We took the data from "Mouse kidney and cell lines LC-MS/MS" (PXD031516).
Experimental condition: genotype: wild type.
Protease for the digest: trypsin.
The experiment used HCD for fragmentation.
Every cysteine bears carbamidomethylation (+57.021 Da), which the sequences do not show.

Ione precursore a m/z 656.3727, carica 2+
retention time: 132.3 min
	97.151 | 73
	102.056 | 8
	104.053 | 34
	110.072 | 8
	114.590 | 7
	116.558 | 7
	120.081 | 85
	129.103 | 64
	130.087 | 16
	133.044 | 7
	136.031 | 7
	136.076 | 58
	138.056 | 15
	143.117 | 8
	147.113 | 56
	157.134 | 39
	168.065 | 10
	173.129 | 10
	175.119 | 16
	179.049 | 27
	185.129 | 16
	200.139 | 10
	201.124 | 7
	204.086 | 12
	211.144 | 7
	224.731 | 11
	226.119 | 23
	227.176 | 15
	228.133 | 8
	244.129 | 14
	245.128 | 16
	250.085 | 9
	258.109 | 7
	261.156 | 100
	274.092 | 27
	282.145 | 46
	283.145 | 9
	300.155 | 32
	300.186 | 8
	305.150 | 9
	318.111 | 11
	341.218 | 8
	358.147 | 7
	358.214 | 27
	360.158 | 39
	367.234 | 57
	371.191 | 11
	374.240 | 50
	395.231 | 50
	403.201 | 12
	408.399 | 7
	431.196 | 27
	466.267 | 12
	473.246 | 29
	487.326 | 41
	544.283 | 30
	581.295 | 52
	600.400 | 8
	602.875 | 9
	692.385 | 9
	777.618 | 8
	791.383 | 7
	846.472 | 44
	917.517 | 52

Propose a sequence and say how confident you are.
[-17.0265]-QVALADMILINK
Confidence: 99%

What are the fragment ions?
104.05 is immonium M | 129.10 is y(1)-H2O | 130.09 is y(1)-NH3 | 147.11 is y(1) | 244.13 is y(2)-NH3 | 261.16 is y(2) | 282.15 is b(3) | 300.16 is internal LAD | 318.11 is internal ADM | 341.22 is internal LIN | 358.21 is internal MIL | 360.16 is internal DMI | 367.23 is a(4) | 371.19 is internal ALAD | 374.24 is y(3) | 395.23 is b(4) | 431.20 is internal LADM | 466.27 is b(5) | 473.25 is internal DMIL | 487.33 is y(4) | 581.30 is b(6) | 846.47 is y(7) | 917.52 is y(8)

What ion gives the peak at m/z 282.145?
The peak at m/z 282.145 is b(3): the first 3 residues (QVA), charge 1+.

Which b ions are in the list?
b3, b4, b5 and b6.

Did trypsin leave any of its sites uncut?
None.